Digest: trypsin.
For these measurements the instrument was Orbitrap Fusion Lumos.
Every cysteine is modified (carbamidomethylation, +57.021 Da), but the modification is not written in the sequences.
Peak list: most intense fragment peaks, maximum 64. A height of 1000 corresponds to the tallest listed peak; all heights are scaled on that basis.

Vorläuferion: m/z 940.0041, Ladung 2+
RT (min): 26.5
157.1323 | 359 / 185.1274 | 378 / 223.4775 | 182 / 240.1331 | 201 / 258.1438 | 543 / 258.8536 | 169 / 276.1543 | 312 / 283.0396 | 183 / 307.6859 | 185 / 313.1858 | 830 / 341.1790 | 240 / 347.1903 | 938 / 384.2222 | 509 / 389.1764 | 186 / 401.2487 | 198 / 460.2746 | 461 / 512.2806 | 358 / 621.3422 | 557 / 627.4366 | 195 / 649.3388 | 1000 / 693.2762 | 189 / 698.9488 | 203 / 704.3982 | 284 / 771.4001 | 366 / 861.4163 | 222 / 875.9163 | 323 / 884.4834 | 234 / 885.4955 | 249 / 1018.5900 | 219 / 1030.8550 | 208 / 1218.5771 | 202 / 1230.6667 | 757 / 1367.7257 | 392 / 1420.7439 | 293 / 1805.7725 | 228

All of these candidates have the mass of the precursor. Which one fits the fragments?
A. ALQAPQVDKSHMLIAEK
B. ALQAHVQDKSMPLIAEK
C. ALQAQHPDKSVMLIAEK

C, sequence ALQAQHPDKSVMLIAEK. Matches among the b and y ions: 7 for A, 6 for B and 13 for C.

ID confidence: 99%
Explained peaks: a(2) = 157.13; b(2) = 185.13; y(2)-H2O = 258.14; y(2) = 276.15; b(3) = 313.19; internal PDK = 341.18; y(3) = 347.19; b(4) = 384.22; y(4) = 460.27; b(5) = 512.28; a(6) = 621.34; b(6) = 649.34; y(6) = 704.40; b(8) = 861.42; y(9) = 1018.59; y(11) = 1230.67; y(12) = 1367.73